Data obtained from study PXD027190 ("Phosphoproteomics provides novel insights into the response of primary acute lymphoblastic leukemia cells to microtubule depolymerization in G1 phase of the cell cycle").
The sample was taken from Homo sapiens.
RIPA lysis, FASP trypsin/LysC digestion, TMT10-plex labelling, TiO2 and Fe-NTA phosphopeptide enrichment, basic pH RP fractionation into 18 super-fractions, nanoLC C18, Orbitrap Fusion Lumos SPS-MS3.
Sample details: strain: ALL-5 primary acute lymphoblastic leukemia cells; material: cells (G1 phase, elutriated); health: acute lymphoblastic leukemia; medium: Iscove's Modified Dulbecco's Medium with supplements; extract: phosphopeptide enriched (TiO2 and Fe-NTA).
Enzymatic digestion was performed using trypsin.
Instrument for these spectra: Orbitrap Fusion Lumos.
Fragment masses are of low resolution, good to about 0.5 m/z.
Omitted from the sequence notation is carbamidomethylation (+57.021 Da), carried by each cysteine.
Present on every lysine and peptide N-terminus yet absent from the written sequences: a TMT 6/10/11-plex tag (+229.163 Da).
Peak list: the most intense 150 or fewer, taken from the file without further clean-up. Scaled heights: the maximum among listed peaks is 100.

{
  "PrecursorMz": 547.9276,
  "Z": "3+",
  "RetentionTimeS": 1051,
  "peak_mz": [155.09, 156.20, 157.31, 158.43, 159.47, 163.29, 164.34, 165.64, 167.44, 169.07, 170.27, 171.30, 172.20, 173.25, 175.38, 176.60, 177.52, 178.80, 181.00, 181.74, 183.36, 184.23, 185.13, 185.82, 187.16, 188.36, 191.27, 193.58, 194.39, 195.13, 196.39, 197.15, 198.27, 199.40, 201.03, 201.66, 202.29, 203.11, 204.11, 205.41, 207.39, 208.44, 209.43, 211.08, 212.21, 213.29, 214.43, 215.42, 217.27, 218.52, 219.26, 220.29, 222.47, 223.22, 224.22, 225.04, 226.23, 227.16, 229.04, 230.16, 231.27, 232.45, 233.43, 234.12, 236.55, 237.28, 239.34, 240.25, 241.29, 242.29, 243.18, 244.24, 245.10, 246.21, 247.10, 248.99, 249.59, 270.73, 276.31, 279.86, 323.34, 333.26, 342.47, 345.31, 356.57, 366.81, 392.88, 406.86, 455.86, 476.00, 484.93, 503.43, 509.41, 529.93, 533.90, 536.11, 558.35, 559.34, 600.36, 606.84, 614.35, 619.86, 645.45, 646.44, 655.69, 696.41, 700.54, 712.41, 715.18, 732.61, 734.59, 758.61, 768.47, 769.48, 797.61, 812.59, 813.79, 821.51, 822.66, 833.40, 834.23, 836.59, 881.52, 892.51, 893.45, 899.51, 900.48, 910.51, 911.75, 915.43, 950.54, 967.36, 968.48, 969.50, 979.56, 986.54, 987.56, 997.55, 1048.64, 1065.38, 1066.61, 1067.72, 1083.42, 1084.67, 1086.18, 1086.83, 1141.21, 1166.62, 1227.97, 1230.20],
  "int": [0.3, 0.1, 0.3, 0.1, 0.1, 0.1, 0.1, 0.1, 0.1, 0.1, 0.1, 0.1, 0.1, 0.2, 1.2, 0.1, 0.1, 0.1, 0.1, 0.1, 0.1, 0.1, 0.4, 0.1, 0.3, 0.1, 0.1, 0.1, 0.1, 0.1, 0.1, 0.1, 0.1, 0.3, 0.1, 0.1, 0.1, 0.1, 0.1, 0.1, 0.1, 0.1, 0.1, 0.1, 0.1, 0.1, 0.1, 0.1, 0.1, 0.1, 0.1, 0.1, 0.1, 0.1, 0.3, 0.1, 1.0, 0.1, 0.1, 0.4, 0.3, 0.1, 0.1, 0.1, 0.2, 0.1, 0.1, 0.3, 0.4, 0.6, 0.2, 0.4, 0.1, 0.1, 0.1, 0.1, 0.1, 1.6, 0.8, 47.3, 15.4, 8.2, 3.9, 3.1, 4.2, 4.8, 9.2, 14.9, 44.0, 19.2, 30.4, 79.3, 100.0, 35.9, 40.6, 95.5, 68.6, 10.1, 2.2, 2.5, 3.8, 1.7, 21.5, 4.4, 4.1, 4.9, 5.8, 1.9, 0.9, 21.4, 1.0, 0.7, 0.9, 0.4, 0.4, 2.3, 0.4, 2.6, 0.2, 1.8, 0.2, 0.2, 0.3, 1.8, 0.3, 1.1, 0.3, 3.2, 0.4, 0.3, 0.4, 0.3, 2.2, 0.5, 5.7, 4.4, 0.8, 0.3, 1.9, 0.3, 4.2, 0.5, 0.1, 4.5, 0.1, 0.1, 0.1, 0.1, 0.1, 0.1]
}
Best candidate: SLDS(+79.97)PTSSPGAGTR
ID confidence: 0.80
Runners-up: S(+79.97)LDSPTSSPGAGTR (prob. 0.15)
Same sequence; the site is what is uncertain.
Protein match: GEM-interacting protein (GMIP, Q9P107); Neutral mass: 1640.761 Da
Fragment ions, assuming the first:
| m/z | ion |
|---|---|
| 558.35 | y6 |
| 279.86 | y6++ |
| 455.86 | b6++ |
| 533.90 | b8-H2O++ |
| 645.45 | y7 |
| 732.61 | y8 |
| 323.34 | y7++ |
| 406.86 | b6-H3PO4++ |
| 559.34 | y6 iso1 |
| 333.26 | y3 |
| 979.56 | b7-H2O |
| 366.81 | y8++ |
| 1084.67 | b8 |
| 986.54 | b8-H3PO4 |
| 1066.61 | b8-H2O |
| 655.69 | b11++ |
| 910.51 | b6 |
| 606.84 | y12++ |
| 812.59 | b6-H3PO4 |
| 987.56 | b8-H3PO4 iso1 |
| 1067.72 | b8-H2O iso1 |